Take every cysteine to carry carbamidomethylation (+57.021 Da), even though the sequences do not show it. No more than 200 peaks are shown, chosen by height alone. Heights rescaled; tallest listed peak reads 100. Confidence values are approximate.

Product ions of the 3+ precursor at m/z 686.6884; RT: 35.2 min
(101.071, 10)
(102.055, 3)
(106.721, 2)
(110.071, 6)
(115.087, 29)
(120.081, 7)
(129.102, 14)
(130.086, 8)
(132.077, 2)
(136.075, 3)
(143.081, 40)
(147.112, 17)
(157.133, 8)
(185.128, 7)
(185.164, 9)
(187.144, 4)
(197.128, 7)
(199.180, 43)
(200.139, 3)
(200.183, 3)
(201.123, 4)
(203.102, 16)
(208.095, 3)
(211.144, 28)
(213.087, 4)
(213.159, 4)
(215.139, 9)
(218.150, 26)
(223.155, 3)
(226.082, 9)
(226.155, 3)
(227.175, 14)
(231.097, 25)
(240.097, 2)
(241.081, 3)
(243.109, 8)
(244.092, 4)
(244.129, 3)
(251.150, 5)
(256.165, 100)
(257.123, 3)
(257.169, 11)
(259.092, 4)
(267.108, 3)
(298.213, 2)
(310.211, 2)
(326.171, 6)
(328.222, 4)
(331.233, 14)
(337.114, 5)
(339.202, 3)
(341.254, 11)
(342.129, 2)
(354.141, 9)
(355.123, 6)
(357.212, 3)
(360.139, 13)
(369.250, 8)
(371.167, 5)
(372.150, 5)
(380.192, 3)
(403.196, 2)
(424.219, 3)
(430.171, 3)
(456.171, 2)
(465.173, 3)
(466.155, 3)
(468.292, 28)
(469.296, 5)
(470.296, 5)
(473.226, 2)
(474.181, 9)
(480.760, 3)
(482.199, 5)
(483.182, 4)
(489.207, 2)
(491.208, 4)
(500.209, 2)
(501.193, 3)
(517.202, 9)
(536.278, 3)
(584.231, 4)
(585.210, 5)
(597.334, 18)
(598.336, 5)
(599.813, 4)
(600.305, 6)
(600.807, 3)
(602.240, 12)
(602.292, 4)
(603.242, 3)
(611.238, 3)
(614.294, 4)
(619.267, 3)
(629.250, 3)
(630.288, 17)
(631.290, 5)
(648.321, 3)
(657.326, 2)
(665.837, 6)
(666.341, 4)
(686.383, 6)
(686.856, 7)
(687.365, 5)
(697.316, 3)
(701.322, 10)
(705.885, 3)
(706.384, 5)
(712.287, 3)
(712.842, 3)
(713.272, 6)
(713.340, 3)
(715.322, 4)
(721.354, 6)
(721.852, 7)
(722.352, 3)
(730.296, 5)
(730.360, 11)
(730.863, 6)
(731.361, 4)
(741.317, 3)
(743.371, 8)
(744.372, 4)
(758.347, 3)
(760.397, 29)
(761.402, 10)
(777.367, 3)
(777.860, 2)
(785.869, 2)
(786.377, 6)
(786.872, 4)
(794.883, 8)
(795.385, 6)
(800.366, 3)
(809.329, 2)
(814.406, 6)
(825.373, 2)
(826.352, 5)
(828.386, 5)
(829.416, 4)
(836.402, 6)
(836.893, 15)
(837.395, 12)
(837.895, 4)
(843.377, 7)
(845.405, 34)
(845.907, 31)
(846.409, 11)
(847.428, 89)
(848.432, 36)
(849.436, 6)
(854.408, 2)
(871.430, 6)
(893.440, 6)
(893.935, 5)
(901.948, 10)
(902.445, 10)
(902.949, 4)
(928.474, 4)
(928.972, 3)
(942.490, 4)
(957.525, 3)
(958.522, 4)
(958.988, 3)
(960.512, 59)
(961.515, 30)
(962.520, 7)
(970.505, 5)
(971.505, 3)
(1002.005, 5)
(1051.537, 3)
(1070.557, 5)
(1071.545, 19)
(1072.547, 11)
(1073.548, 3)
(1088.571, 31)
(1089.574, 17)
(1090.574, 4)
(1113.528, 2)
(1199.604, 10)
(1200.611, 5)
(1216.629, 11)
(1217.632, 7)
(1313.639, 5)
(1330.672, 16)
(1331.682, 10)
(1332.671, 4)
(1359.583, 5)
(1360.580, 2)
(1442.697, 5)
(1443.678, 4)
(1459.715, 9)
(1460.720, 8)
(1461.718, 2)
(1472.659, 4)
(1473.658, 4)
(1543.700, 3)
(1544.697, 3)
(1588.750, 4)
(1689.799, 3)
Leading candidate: AALITEENQQLSYEHIAK
Reliability: 0.99
Mods: none | Formula: C90H144N24O31 | Theoretical neutral mass: 2057.0429 Da | Intensity explained: 78% | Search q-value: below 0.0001 | Source protein: Titin (TTN, Q8WZ42) | Neutral mass: 2057.043 Da | Residues the ladder does not order: none
Explained peaks: 101.071 is imm Q; 102.055 is imm E; 110.071 is imm H; 115.087 is a2; 129.102 is y1-H2O; 130.086 is y1-NH3; 136.075 is imm Y; 143.081 is b2; 147.112 is y1; 157.133 is internal AL-CO; 185.128 is internal AL; 187.144 is internal IT-CO; 197.128 is internal IT-H2O; 199.180 is internal LI-CO; 200.139 is y2-H2O; 200.183 is internal LI-CO iso1; 201.123 is y2-NH3; 203.102 is internal TE-CO; 213.087 is internal TE-H2O; 215.139 is internal IT; 218.150 is y2; 223.155 is internal HI-CO; 226.082 is internal EN-H2O; 227.175 is internal LI; 231.097 is internal TE; 241.081 is internal EE-H2O; 243.109 is internal NQ; 244.092 is internal EN; 251.150 is internal HI; 256.165 is b3; 257.123 is internal QQ; 257.169 is b3 iso1; 259.092 is internal EE; 267.108 is internal EH; 298.213 is internal ALI; 310.211 is internal LIT-H2O; 328.222 is internal LIT; 331.233 is y3; 341.254 is a4; 342.129 is internal TEE-H2O; 354.141 is internal ENQ-H2O; 360.139 is internal TEE; 369.250 is b4; 371.167 is internal NQQ; 372.150 is internal ENQ; 380.192 is internal EHI; 424.219 is y7^2; 430.171 is internal YEH; 468.292 is y4; 469.296 is y4 iso1; 473.226 is internal ITEE; 474.181 is internal TEEN; 480.760 is y8^2; 500.209 is internal ENQQ; 501.193 is internal EENQ; 517.202 is internal SYEH; 536.278 is y9-NH3^2; 597.334 is y5; 598.336 is y5 iso1; 599.813 is y10-H2O^2; 600.305 is y10-NH3^2; 600.807 is y10-NH3^2 iso1; 657.326 is y11-NH3^2; 665.837 is y11^2; 666.341 is y11^2 iso1; 721.354 is y12-H2O^2; 721.852 is y12-NH3^2; 722.352 is y12-NH3^2 iso1; 730.360 is y12^2; 730.863 is y12^2 iso1; 731.361 is y12^2 iso2; 743.371 is y6-NH3; 744.372 is y6-NH3 iso1; 760.397 is y6; 761.402 is y6 iso1; 785.869 is y13-H2O^2; 794.883 is y13^2; 795.385 is y13^2 iso1; 829.416 is y7-H2O; 836.402 is y14-H2O^2; 836.893 is y14-NH3^2; 837.395 is y14-NH3^2 iso1; 837.895 is y14-NH3^2 iso2; 845.405 is y14^2; 845.907 is y14^2 iso1; 846.409 is y14^2 iso2; 847.428 is y7; 848.432 is y7 iso1; 849.436 is y7 iso2; 893.440 is y15-NH3^2; 893.935 is y15-NH3^2 iso1; 901.948 is y15^2; 902.445 is y15^2 iso1; 902.949 is y15^2 iso2; 960.512 is y8; 961.515 is y8 iso1; 962.520 is y8 iso2; 1070.557 is y9-H2O; 1071.545 is y9-NH3; 1072.547 is y9-NH3 iso1; 1073.548 is y9-NH3 iso2; 1088.571 is y9; 1089.574 is y9 iso1; 1090.574 is y9 iso2; 1199.604 is y10-NH3; 1200.611 is y10-NH3 iso1; 1216.629 is y10; 1217.632 is y10 iso1; 1313.639 is y11-NH3; 1330.672 is y11; 1331.682 is y11 iso1; 1442.697 is y12-NH3; 1459.715 is y12; 1460.720 is y12 iso1; 1461.718 is y12 iso2; 1588.750 is y13; 1689.799 is y14

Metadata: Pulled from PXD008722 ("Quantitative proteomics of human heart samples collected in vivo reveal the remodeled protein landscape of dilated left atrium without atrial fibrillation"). The biological source of the sample is Homo sapiens. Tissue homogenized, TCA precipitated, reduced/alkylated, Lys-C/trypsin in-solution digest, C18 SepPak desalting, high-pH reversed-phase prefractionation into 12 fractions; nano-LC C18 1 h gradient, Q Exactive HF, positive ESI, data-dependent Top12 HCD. Sample conditions: material: right atrium biopsy; clinical group: mitral valve regurgitation; fraction: 6. The enzyme used for digestion was trypsin. Fragmentation = HCD.